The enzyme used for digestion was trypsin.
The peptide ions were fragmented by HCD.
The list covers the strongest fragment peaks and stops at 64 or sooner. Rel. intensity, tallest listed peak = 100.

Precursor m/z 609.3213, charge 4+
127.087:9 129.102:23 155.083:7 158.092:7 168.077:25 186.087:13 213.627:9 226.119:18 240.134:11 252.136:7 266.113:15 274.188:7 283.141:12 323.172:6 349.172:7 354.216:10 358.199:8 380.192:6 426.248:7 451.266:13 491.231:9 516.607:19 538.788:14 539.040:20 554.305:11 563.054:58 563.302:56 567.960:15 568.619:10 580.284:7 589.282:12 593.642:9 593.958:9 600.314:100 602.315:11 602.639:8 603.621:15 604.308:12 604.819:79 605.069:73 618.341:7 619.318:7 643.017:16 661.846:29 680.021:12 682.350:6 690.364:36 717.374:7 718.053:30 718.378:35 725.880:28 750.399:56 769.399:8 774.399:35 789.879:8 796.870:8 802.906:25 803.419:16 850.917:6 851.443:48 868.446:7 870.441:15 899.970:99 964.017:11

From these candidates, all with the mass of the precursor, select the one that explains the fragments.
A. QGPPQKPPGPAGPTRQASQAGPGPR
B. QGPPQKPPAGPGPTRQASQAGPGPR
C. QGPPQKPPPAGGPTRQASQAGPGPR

A: QGPPQKPPGPAGPTRQASQAGPGPR. Matched b and y ion counts: 21 for A, 19 for B and 19 for C.

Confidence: firm
Ions assigned: 127.087 int GP-CO | 155.083 int GP | 158.092 a2+ | 168.077 b2-H2O+ | 186.087 b2+ | 213.627 y4++ | 226.119 int PQ | 252.136 int GPP | 266.113 b3-NH3+ | 283.141 b3+ | 323.172 int PPQ | 354.216 int PQK | 358.199 b7-H2O++ | 380.192 b4+ | 426.248 y4+ | 451.266 int PPQK | 491.231 b5-NH3+ | 516.607 y16+++ | 538.788 y22++++ | 539.040 y22++++ isotope | 554.305 y6+ | 563.054 y23++++ | 563.302 y23++++ isotope | 567.960 y18+++ | 600.314 y19+++ | 604.308 y12-H2O++ | 604.819 p-H2O++++ | 605.069 p-NH3++++ | 618.341 b6-H2O+ | 619.318 b6-NH3+ | 643.017 y20+++ | 661.846 y13++ | 690.364 y14++ | 717.374 y15-NH3++ | 718.053 y22+++ | 725.880 y15++ | 750.399 y23+++ | 769.399 y8+ | 774.399 y16++ | 802.906 y17++ | 851.443 y18++ | 868.446 b18-NH3++ | 870.441 b9-NH3+ | 899.970 y19++ | 964.017 y20++